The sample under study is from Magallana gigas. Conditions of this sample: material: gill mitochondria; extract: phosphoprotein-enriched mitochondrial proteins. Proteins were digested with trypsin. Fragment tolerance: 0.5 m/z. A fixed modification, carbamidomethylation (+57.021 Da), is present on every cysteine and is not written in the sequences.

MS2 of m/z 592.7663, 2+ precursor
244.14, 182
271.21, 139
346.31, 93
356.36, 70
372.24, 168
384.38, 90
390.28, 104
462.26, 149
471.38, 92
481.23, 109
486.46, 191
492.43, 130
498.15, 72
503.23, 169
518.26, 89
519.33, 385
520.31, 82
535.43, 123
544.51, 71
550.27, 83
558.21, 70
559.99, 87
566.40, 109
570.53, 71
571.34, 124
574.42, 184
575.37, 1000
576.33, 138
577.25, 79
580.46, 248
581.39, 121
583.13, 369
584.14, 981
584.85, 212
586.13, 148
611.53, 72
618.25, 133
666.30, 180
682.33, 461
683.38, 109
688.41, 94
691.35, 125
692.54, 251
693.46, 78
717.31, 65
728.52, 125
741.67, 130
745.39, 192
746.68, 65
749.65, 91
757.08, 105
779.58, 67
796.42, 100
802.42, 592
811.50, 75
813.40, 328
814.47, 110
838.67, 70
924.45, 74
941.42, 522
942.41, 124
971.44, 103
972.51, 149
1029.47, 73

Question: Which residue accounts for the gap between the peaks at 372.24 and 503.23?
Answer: For a gap of 130.99, the match is methionine (M), with residue mass 131.04.

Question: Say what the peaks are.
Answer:
ion	m/z
b2	244.14
b3	372.24
y4	462.26
y8(2+)	471.38
b4	503.23
y5	519.33
y5+i	520.31
y9(2+)	535.43
precursor-H2O(2+)	584.14
b5	666.30
y6	682.33
y6+i	683.38
y7-NH3	796.42
y7	813.40
y7+i	814.47
y8-NH3	924.45
y8	941.42
y8+i	942.41

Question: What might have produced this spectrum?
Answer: DQQMYGSDLK, 0.99

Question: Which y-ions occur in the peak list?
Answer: y4, y5, y6, y7, y8 and y9.

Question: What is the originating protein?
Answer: Regulator of nonsense transcripts 2 (CGI_10020993, K1QN99), residues 120 to 129; the same sequence is also encoded elsewhere (other genes: 1).